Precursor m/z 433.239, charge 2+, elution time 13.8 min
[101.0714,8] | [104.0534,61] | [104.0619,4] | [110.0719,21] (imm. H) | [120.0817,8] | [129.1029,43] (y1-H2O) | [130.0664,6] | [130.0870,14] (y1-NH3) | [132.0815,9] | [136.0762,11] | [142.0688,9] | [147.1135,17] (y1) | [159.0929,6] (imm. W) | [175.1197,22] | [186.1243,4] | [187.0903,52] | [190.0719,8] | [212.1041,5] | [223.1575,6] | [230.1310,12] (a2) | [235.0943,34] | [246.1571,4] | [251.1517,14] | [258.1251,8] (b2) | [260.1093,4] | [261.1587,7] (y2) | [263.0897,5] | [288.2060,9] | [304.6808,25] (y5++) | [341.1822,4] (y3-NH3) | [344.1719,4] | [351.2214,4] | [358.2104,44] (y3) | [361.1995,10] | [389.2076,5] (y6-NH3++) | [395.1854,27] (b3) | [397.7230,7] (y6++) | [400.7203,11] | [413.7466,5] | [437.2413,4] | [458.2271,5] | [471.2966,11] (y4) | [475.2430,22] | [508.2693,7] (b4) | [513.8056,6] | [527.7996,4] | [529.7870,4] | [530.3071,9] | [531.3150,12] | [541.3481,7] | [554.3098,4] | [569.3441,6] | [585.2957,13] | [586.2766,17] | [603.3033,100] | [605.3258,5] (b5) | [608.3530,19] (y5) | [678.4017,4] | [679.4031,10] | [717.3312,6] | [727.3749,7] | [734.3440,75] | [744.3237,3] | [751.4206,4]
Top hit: AWHLPNK
Probability correct: 99%
Other possibilities: none in contention
Mods: none
Calculated mass: 864.4606 Da
Matched intensity: 30%
Bond coverage: 6 of 6
Source protein: Uncharacterized protein (DEACI_0346, A0A8S0X0A2)
Location: 31-37
Observed mass: 864.463 Da

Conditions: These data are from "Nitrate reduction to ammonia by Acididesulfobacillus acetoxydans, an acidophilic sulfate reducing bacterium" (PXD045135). Species: Acididesulfobacillus acetoxydans. Sample details: strain: DSM 29876; material: cells; medium: anoxic basal medium with glycerol and yeast extract; time: mid-exponential phase; treatment: nitrate as electron acceptor (20 mM nitrate). Protease used: trypsin. Mass spectrometer: Orbitrap Exploris 480. Fragmentation method: HCD.